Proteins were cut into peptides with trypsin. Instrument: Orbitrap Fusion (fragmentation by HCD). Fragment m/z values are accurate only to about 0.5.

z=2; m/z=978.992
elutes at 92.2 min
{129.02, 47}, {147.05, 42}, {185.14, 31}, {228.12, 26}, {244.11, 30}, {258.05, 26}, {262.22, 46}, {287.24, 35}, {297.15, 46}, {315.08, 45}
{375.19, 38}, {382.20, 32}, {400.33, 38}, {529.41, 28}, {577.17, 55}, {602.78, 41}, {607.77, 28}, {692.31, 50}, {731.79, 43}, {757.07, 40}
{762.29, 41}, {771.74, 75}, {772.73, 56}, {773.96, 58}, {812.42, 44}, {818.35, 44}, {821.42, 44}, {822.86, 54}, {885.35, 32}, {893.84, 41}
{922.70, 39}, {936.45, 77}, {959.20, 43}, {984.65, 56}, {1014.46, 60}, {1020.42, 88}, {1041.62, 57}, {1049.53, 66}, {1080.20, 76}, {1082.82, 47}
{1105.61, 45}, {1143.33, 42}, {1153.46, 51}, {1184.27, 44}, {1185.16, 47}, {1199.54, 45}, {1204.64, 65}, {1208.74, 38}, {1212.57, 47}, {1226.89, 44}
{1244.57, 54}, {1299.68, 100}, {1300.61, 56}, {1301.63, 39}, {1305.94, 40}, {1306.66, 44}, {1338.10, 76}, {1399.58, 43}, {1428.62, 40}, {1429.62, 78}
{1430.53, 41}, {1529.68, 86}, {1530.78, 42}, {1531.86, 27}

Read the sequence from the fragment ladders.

Precursor m/z 978.992, charge 2+, neutral mass 1955.969 Da.

In the y series, reading runs from the C-terminus and begins at water plus a proton (19.018):
y1 147.05: +128.03 = K/Q
y2 262.22: +115.17 = D
y3 375.19: +112.97 = L/I
y? 692.31: +317.12 = a gap that may be M + W (this step gives no order)
y? 821.42: +129.11 = E
y? 936.45: +115.03 = D
y? 1049.53: +113.08 = L/I
y? 1212.57: +163.04 = Y
y? 1299.68: +87.11 = S
y? 1428.62: +128.94 = E
y? 1529.68: +101.06 = T
Spacing between the final y ion and MH+: 427.30 = an unresolved gap

b series, read from the N-terminus, beginning at a proton (1.007):
b? 228.12: +227.11 = a gap that may be A + R, or K/Q + V, or L/I + N (this step gives no order)
b? 315.08: +86.96 = S
b? 529.41: +214.33 = a gap that may be D + V, or L/I + T (this step gives no order)

The complement of y 1529.68 lies 113.22 from b 315.08: L/I

From these steps alone: [227.11]SLTESYLDE[317.12]LD(K/Q). Any L could be I.

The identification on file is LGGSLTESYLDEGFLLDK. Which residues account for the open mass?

- LGG: calculated 227.127, observed 227.11
- GFL: calculated 317.174, observed 317.12
Peptide mass: 1955.973 Da (calculated).

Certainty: 0.99
Peak assignments: 147.05 y_1+ | 262.22 y_2+ | 375.19 y_3+ | 692.31 y_6+ | 821.42 y_7+ | 936.45 y_8+ | 1049.53 y_9+ | 1212.57 y_10+ | 1299.68 y_11+ | 1428.62 y_12+ | 1529.68 y_13+ | 893.84 y_16++ | 922.70 y_17++ | 228.12 b_3+ | 315.08 b_4+ | 529.41 b_6+ | 297.15 b_4-H2O+ | 1300.61 y_11+ 13C | 1530.78 y_13+ 13C